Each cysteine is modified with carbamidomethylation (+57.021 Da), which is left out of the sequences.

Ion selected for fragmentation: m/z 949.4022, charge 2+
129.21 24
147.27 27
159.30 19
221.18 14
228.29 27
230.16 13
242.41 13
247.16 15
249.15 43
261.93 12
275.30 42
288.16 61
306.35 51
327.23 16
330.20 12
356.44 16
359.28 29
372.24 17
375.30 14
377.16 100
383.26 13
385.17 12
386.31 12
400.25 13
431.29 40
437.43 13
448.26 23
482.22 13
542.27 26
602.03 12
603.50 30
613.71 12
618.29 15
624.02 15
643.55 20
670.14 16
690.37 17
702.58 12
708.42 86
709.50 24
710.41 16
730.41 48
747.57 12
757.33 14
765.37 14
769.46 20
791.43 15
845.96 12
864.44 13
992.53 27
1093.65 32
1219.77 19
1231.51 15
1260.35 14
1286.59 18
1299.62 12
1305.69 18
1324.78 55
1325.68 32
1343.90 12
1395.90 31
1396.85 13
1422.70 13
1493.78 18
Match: FTGVASGSTGS[Phospho]TGSCSVGAK - toss-up; or FTGVASGSTGST[Phospho]GSCSVGAK - long shot; or FTGVASGST[Phospho]GSTGSCSVGAK - long shot; or FTGVASGS[Phospho]TGSTGSCSVGAK - long shot
The fragments leave the site open.
Source protein: Serine/threonine-protein kinase tousled-like 1 (TLK1, Q9UKI8)
Location: 67-86
Species: Homo sapiens
Precursor neutral mass: 1896.790 Da
Fragment matches (top candidate): 147.27 -> y1 | 275.30 -> y3 | 708.42 -> y7 | 765.37 -> y8 | 1422.70 -> y15 | 1493.78 -> y16 | 249.15 -> b2 | 306.35 -> b3 | 129.21 -> y1-H2O | 356.44 -> y4-H2O | 992.53 -> y11-H3PO4 | 1093.65 -> y12-H3PO4 | 1324.78 -> y15-H3PO4 | 1395.90 -> y16-H3PO4 | 288.16 -> b3-H2O | 221.18 -> a2 | 448.26 -> a5 | 690.37 -> y7-H2O or b8-NH3 | 747.57 -> y16^2 or y8-H2O | 709.50 -> y7 M+1 | 1325.68 -> y15-H3PO4 M+1 | 1396.85 -> y16-H3PO4 M+1

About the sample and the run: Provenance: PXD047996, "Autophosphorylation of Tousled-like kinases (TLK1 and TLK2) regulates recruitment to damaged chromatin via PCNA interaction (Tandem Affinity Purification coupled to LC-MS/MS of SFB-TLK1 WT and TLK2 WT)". The sample analysed here came from Homo sapiens. Recorded for this sample: strain: HEK293T; material: cell lysate, soluble fraction; genotype: overexpression of SFB-tagged TLK2 wild type; treatment: bait SFB-TLK2; time: 24 hours after transfection; medium: DMEM with 10% fetal bovine serum; extract: tandem affinity purification (streptavidin, S-protein). Instrument | Orbitrap Fusion. MS2 resolution: low (0.5 m/z tolerance).